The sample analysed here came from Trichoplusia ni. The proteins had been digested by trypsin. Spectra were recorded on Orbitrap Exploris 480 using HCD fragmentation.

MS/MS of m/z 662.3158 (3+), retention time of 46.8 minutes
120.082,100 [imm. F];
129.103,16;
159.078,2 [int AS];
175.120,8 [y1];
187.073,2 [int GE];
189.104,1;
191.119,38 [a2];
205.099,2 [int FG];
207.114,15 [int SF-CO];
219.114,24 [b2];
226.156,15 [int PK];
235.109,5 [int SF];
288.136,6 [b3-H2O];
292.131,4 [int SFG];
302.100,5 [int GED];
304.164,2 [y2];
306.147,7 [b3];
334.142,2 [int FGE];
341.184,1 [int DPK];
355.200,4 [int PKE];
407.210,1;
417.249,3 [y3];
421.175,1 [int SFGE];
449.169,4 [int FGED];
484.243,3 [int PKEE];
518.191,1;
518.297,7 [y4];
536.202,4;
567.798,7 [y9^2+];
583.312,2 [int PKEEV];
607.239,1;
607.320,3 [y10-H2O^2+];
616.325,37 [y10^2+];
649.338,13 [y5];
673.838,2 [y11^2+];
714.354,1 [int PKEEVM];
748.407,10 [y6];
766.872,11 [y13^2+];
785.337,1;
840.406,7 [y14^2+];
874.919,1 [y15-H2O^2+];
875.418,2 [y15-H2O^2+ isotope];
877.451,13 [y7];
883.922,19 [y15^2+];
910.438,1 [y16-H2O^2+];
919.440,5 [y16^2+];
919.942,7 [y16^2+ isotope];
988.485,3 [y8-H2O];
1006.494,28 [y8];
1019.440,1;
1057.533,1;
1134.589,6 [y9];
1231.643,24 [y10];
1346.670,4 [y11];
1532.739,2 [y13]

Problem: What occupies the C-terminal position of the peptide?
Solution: Arginine (R).

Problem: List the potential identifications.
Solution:
1. FASFGEDPKEEVMTLER, near certain